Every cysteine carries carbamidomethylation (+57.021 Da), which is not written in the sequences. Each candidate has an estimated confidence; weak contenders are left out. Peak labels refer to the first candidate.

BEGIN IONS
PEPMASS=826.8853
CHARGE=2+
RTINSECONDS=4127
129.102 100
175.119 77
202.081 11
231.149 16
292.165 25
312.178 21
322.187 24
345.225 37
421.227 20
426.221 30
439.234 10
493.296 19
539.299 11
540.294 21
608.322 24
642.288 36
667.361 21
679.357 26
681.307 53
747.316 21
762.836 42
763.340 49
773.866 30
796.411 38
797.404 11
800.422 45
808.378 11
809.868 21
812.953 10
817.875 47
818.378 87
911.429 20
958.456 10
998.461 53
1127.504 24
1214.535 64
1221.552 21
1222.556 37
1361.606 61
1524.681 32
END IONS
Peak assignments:
y1+	175.119
b2+	292.165
y2+	312.178
b3-H2O+	421.227
y3+	426.221
b3+	439.234
y4+	539.299
y5+	667.361
y11++	681.307
y12++	762.836
y12++ 13C	763.340
y6+	796.411
parent-H2O++	817.875
parent-NH3++	818.378
y7+	911.429
y8+	998.461
y9+	1127.504
y10+	1214.535
y11+	1361.606
y12+	1524.681
Leading candidate: KYFSESDEQINHR, probability 0.99
Elemental formula: C71H105N21O25
Error: -1.8 ppm
Share of listed intensity explained: 60%
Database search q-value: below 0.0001
Measured neutral mass: 1651.756 Da

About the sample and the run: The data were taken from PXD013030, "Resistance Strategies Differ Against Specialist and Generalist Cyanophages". Recorded for this sample: organism: Synechococcus; treatment: cyanophage infection. Digestion enzyme: trypsin. Acquisition details: instrument Q Exactive, fragmentation HCD.